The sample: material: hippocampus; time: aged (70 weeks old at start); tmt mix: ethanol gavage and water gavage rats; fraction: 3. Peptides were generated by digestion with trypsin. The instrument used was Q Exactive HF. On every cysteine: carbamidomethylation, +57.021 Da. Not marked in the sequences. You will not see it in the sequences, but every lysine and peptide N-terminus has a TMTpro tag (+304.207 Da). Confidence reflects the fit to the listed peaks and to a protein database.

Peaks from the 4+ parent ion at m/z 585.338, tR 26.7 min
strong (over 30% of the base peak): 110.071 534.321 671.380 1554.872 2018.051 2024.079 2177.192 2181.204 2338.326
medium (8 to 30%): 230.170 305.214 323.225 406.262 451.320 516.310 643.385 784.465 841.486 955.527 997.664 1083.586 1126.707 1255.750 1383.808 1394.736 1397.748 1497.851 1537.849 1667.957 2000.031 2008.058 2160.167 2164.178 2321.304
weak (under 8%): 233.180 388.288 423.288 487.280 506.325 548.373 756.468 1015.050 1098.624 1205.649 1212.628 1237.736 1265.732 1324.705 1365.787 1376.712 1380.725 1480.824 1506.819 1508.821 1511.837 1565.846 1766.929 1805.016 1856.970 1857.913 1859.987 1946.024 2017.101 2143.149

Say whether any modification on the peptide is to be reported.
No, nothing to report.

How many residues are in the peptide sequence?
Peptide length = 12 residues.

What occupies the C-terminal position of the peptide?
Residue: lysine (K).

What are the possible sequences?
TQHIGNQEENKK (very high)

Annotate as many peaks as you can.
mz,ion
110.07,imm. H
305.21,intact tag
406.26,b1
451.32,y1
506.33,a2
516.31,b2-H2O
534.32,b2
643.39,a3
671.38,b3
756.47,a4
784.47,b4
841.49,b5
955.53,b6
997.66,y3
1083.59,b7
1126.71,y4
1212.63,b8
1237.74,y5-H2O
1255.75,y5
1365.79,y6-H2O
1383.81,y6
1480.82,y7-NH3
1497.85,y7
1537.85,y8-NH3
1554.87,y8
1667.96,y9
1805.02,y10
2338.33,parent

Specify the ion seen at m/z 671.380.
m/z: 671.380 | Ion: b3 | Description: the first 3 residues (TQH), charge 1+

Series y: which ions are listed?
y1, y3, y4, y5, y6, y7, y8, y9 and y10.

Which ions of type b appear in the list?
b1, b2, b3, b4, b5, b6, b7 and b8.

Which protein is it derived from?
Receptor-type tyrosine-protein phosphatase C (Ptprc, P04157), residues 928 to 939; number of other genes with the same peptide: 2.